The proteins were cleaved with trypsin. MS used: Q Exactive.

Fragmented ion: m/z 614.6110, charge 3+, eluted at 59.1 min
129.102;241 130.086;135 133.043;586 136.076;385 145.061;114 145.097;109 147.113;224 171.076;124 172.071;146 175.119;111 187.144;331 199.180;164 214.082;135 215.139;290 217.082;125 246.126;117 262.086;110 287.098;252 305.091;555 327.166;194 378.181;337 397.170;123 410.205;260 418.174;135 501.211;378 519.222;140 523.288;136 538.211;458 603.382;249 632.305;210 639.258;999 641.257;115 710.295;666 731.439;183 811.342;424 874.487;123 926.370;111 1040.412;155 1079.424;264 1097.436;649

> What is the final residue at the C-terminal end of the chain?
Lysine (K).

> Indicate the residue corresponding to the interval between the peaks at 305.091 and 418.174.
The gap is 113.083, which matches leucine or isoleucine (L/I), residue mass 113.084.

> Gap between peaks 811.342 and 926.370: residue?
The difference is 115.028, which corresponds to aspartate (D), residue mass 115.027.

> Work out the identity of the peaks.
129.102 y1-H2O, 130.086 y1-NH3, 133.043 imm. C(cam), 145.061 b2, 147.113 y1, 172.071 GGG internal, 187.144 IT-CO internal, 215.139 IT internal, 217.082 DT internal, 262.086 TC[+57.0215] internal, 287.098 GGGD internal, 305.091 b3, 378.181 y3, 397.170 y7-H2O++, 418.174 b4, 501.211 b5-H2O, 519.222 b5, 538.211 y4, 632.305 b6, 639.258 y5, 710.295 y6, 811.342 y7, 926.370 y8, 1040.412 y10, 1079.424 y11-H2O, 1097.436 y11

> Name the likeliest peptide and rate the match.
SGC[+57.0215]ITIIGGGDTATC[+57.0215]C[+57.0215]AK, probability 99%